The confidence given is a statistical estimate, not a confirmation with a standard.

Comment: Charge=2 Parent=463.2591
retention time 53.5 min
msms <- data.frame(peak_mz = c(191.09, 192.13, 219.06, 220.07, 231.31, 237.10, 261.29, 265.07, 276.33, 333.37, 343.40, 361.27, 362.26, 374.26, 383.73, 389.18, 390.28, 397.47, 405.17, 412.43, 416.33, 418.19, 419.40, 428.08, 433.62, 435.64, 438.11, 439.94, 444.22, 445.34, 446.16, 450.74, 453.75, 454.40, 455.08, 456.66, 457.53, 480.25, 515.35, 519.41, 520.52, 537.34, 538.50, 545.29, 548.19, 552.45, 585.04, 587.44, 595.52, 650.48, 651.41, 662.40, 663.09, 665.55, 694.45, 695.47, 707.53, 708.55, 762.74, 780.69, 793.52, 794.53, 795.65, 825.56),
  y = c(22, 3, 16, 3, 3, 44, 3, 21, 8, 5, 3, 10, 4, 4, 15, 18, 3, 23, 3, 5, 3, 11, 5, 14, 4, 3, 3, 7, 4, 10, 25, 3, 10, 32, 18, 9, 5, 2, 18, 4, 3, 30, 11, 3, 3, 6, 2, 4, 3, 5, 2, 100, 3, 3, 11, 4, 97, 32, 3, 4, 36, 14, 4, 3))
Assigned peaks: 261.29 y2+, 374.26 y3+, 537.34 y4+, 650.48 y5+, 707.53 y6+, 428.08 y7++, 219.06 b2+, 276.33 b3+, 389.18 b4+, 552.45 b5+, 665.55 b6+, 191.09 a2+, 361.27 a4+, 454.40 prec-H2O++, 455.08 prec-NH3++, 390.28 b4+ isotope, 538.50 y4+ isotope, 651.41 y5+ isotope, 708.55 y6+ isotope
Hits:
- AFGIYLNK	very high
Elemental formula: C45H68N10O11 | Mass error: -3.5 ppm | Matched intensity: 42% | Bonds covered: 6 of 7 | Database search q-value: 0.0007 | Protein: Outer kinetochore KNL1 complex subunit KNL1 (KNL1, Q8NG31) | Protein positions: 1992-1999 | Measured neutral mass: 924.504 Da | Stretches of unproven order: N7-K8

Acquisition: organism=Homo sapiens. For digestion, trypsin was used. Instrument: LTQ Orbitrap Velos; fragmentation: CID. Fragment tolerance: 0.5 m/z.